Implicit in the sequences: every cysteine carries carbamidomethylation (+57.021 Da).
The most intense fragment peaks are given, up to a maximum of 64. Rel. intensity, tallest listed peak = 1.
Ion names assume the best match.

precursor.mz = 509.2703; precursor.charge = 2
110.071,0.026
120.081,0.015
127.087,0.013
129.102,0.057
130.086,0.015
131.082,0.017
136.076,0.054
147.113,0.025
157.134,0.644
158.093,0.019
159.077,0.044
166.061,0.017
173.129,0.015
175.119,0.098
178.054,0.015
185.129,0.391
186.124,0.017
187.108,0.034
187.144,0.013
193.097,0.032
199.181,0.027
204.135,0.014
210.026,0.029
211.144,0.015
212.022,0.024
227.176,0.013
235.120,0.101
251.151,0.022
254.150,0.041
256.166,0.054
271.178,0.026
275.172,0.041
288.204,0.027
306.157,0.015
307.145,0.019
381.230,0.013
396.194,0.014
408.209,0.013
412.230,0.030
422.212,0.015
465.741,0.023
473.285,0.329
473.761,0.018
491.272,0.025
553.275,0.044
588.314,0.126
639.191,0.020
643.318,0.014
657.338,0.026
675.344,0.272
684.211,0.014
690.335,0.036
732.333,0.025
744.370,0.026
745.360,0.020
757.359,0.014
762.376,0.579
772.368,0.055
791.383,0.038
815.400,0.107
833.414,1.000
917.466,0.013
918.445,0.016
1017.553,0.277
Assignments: 131.082 int(AS-CO), 157.134 a2, 158.093 y1-NH3, 159.077 int(AS), 175.119 y1, 185.129 b2, 256.166 b3, 271.178 y2-NH3, 288.204 y2, 408.209 y8-H2O++, 473.285 y4, 588.314 y5, 657.338 y6-H2O, 675.344 y6, 744.370 y7-H2O, 762.376 y7, 815.400 y8-H2O, 833.414 y8
Candidate peptides:
1) ALASSDGQLR	confident
Modified residues: none
Monoisotopic mass: 1016.5251 Da
Mass error: +1.0 ppm
Share of listed intensity explained: 73%
Cleavages seen: 7 of 9
Source protein: WD repeat-containing protein 43 (Wdr43, Q6ZQL4)
Position in protein: 30-39
Organism: Mus musculus
Observed mass: 1016.526 Da
Peptide ends: one end was not made by the enzyme
Order taken from the database: A1-L2, G7-Q8

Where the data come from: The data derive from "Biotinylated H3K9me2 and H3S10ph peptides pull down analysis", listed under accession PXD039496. Sample from Mus musculus. Conditions of this sample: strain: EGFP-SSC cell line; material: spermatogonial stem cell lysate; treatment: H3K9me2 peptide bait; time: 48 h differentiation co-culture; extract: biotin-streptavidin peptide pull-down, on-bead digest. The sample was digested using trypsin. Recorded on Orbitrap Fusion Lumos. Where isotope peaks gave a fragment's charge, it was converted to its singly charged m/z.